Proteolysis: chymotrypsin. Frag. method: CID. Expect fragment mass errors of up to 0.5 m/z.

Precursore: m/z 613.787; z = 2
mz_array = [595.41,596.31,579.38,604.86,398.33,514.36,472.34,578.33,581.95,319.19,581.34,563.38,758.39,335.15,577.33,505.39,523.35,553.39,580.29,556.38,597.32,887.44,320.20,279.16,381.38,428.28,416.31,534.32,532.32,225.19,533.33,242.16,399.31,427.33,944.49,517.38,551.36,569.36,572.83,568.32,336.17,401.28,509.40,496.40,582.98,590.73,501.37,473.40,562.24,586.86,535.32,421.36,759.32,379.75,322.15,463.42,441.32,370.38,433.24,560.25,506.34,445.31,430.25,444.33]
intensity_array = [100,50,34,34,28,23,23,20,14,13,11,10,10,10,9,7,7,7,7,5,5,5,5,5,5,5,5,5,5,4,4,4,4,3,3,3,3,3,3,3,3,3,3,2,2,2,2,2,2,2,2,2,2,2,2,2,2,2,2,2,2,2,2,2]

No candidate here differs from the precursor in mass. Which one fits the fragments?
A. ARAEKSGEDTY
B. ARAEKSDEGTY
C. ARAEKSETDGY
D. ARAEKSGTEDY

B - ARAEKSDEGTY. A count of matched b and y ions gives 8 for A, 11 for B, 5 for C and 6 for D.

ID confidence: 99%
Peak annotations:
- b(4), 428.28
- b(5), 556.38
- y(10)++, 578.33
- prec-H2O++, 604.86
- b(7), 758.39
- b(7) iso1, 759.32
- b(8), 887.44
- b(9), 944.49